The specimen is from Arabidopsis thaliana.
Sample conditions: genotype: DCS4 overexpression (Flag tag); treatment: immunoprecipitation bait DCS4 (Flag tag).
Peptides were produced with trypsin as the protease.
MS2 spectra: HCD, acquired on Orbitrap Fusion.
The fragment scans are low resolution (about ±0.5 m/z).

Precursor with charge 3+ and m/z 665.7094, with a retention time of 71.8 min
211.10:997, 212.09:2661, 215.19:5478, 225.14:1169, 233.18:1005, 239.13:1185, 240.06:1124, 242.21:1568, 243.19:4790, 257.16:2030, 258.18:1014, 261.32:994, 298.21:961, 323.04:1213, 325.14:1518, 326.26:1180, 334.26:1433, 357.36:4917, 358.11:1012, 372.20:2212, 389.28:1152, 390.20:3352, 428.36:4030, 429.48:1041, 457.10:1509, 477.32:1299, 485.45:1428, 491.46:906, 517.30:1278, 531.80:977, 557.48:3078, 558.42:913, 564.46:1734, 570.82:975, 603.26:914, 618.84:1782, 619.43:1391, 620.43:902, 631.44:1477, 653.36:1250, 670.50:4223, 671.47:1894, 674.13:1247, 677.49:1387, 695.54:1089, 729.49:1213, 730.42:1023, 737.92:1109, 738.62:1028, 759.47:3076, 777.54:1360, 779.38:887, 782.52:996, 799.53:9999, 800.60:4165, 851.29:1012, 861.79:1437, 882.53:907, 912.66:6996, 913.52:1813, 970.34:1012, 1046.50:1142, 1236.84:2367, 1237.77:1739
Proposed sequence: EIFLQQPNLLELEAPIK
Assignment confidence: 0.99
PTMs: none; Formula: C93H151N21O27; Monoisotopic mass: 1994.1088 Da; Precursor error: -1.2 ppm; Cleavages seen: 10 of 16; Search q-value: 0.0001; Measured neutral mass: 1994.106 Da; Residues whose order the peaks leave open: E1-I2, L4-Q5, P7-L9, P15-K17
Fragment ions:
a2 215.19
b2 243.19
y3 357.36
b3 390.20
y4 428.36
y4 13C 429.48
y8++ 457.10
y5 557.48
y5 13C 558.42
y11++ 618.84
b5 631.44
y6 670.50
y6 13C 671.47
y12-H2O++ 674.13
b6 759.47
y7-NH3 782.52
y7 799.53
y7 13C 800.60
y8 912.66
y8 13C 913.52
y11 1236.84
y11 13C 1237.77